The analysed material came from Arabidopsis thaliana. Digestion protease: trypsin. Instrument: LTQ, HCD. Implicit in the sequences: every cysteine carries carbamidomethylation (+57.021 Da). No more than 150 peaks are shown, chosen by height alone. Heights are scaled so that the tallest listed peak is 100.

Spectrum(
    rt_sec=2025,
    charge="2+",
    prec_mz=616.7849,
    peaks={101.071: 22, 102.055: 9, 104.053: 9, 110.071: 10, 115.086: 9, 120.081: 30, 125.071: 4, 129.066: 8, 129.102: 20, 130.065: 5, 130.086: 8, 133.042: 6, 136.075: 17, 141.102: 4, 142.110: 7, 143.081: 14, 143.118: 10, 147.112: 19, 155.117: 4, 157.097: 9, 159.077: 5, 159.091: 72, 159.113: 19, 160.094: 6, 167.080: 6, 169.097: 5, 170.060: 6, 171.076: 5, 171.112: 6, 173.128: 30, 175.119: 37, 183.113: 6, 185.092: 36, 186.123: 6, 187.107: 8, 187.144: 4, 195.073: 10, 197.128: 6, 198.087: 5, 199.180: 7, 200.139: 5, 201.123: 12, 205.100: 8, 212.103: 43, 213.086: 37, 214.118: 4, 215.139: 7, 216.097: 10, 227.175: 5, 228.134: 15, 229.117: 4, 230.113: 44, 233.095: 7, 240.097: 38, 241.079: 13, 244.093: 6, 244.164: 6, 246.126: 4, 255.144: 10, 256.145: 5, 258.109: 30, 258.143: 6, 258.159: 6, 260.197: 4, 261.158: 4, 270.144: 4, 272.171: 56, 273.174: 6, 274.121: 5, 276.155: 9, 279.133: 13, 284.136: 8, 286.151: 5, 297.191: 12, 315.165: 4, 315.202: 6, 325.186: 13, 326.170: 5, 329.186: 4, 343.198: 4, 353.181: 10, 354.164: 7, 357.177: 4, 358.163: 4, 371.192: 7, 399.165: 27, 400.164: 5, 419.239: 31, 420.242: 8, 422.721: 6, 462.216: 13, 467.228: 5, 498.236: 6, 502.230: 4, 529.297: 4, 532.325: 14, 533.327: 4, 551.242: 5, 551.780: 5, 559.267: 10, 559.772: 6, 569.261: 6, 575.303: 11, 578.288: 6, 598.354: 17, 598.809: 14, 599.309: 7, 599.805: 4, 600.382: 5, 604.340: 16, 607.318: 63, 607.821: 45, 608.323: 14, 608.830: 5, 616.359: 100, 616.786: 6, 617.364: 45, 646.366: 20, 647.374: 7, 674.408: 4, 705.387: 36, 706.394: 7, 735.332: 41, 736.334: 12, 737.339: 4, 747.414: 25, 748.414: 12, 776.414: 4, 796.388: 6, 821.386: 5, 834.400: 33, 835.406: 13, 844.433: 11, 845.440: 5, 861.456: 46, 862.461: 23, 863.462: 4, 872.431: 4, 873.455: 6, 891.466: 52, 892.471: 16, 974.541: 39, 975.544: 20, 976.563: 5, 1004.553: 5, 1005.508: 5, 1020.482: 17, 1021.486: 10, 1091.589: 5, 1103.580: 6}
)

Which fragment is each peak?
147.11 (y1 +K), 276.16 (y2 +E), 462.22 (y4 +GE), 575.30 (y5 +L), 735.33 (y6 +C), 834.40 (y7 +V), 1020.48 (y8 +W), 559.27 (y9^2 +P), 213.09 (b2 +DP), 399.17 (b3 +W), 498.24 (b4 +V), 129.10 (y1-H2O), 130.09 (y1-NH3), 258.14 (y2-H2O), 502.23 (y8-NH3^2), 185.09 (a2), 616.79 (parent^2), 102.06 (imm. E), 133.04 (imm. C(cam)), 159.09 (imm. W), 160.09 (imm. W 13C), 559.77 (y9^2 13C), 736.33 (y6 13C), 737.34 (y6 13C2), 835.41 (y7 13C), 1021.49 (y8 13C)

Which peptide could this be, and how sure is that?
DPWVCLGEEK
Assignment confidence: 99%
Not ruled out: n/a
Probably co-isolated: QEINTNLFPR [z=2] - 175.12 (y1), 258.11 (b2), 272.17 (y2), 371.19 (b3), 419.24 (y3), 532.33 (y4), 646.37 (y5), 747.41 (y6), 861.46 (y7), 974.54 (y8), 1103.58 (y9)